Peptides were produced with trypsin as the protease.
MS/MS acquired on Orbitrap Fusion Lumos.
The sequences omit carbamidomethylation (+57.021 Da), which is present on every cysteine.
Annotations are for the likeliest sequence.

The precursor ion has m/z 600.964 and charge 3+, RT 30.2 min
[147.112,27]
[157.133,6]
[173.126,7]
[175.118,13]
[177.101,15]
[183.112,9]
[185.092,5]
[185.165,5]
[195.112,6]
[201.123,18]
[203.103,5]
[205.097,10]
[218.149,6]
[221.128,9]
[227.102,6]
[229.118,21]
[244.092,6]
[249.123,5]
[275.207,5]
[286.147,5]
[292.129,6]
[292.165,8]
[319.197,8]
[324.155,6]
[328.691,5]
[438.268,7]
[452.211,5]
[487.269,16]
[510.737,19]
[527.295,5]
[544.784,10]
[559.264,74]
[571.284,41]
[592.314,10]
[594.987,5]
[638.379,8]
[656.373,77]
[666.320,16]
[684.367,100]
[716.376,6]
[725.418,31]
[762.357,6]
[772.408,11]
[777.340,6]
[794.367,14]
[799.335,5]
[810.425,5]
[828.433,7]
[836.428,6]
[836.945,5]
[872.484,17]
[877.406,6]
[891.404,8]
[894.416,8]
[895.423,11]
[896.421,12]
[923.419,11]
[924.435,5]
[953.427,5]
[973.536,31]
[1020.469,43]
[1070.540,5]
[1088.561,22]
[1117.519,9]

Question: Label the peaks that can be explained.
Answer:
147.112,y1
195.112,internal-PP
201.123,y2-NH3
218.149,y2
227.102,internal-PE
229.118,internal-EV
249.123,b4-NH3^2+
286.147,b2
319.197,y3
324.155,internal-PPE
452.211,internal-PPEQ
510.737,y9^2+
559.264,y10^2+
571.284,b5
656.373,a6
666.320,y6
684.367,b6
777.340,y7-NH3
794.367,y7
836.428,y15^2+
923.419,y8
1020.469,y9
1117.519,y10

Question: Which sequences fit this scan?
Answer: EREVGIPPEQSMETAK
Est. probability: 99%

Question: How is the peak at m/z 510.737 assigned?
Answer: The ion at m/z 510.737 is y9^2+, corresponding to the last 9 residues (PEQSMETAK), charge 2+.